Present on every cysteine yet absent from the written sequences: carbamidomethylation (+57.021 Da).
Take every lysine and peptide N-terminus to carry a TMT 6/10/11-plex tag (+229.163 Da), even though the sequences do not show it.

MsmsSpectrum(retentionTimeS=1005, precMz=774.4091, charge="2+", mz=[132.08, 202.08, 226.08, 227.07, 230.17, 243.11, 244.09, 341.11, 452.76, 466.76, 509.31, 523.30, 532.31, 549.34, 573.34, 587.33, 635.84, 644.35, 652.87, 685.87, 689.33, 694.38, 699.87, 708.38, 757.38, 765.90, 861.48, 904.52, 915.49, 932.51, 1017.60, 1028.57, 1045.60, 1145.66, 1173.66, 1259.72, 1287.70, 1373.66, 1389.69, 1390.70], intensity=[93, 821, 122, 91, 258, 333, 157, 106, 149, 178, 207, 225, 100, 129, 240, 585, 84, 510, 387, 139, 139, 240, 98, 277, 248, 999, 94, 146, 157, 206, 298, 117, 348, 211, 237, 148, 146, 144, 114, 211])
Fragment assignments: 765.90 [prec-NH3++], 587.33 [b8++], 644.35 [b9++], 1045.60 [b7], 243.11 [y2-H2O], 1017.60 [a7], 708.38 [b10++], 230.17 [tag ion], 1173.66 [b8], 523.30 [b7++], 1145.66 [a8], 932.51 [b6], 466.76 [b6++], 244.09 [y2-NH3], 915.49 [b6-NH3], 1287.70 [b9], 904.52 [a6], 549.34 [b2], 1028.57 [b7-NH3], 532.31 [b2-NH3], 699.87 [b10-NH3++], 861.48 [b5], 635.84 [b9-NH3++]
Best match: YRPTNALQNQN (confident)
Mods: only the fixed ones; Calculated monoisotopic mass: 1546.8055 Da; Backbone bonds with an ion: 7 of 10; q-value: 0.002

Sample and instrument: The biological source of the sample is Chryseobacterium sp. P567. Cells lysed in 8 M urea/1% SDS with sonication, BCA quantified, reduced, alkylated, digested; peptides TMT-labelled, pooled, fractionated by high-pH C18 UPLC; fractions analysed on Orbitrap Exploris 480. Recorded for this sample: strain: WX1; material: cells; time: 24 h; medium: doxycycline degradation medium. Digestion: trypsin. The instrument was Orbitrap Exploris 480, and the fragmentation method was HCD.